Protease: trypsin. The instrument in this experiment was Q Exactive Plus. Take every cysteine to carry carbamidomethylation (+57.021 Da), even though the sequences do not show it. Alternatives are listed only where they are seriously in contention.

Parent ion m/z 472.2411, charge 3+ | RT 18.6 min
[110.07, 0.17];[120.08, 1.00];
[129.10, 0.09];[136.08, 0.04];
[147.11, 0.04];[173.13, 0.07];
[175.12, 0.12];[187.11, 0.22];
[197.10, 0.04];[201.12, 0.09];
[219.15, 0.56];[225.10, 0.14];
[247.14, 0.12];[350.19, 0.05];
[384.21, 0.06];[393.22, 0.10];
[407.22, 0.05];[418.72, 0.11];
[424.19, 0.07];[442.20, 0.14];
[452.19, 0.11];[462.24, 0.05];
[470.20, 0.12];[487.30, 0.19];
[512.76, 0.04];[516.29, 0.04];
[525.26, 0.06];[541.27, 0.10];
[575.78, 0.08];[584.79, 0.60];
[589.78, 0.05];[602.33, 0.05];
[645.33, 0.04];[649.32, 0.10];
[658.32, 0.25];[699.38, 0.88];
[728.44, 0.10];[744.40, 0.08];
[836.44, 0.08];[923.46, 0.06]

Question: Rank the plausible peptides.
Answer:
- VFSGTSHPDLAQR	very high, 99%

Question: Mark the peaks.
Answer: y(1) 175.12; y(4) 487.30; y(5) 602.33; y(6) 699.38; y(6)++ 350.19; y(7) 836.44; y(7)++ 418.72; y(8) 923.46; y(8)++ 462.24; y(9)++ 512.76; y(10)++ 541.27; y(11)++ 584.79; y(12)++ 658.32; b(2) 247.14; y(11)-H2O++ 575.78; y(12)-H2O++ 649.32; a(2) 219.15; internal SH-CO 197.10; internal SH 225.10; imm H 110.07; imm F 120.08

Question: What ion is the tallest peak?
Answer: The signal at m/z 120.08 corresponds to imm F, namely the immonium ion of phenylalanine.

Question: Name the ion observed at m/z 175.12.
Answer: It is y(1) at m/z 175.12: the last residue (R), charge 1+.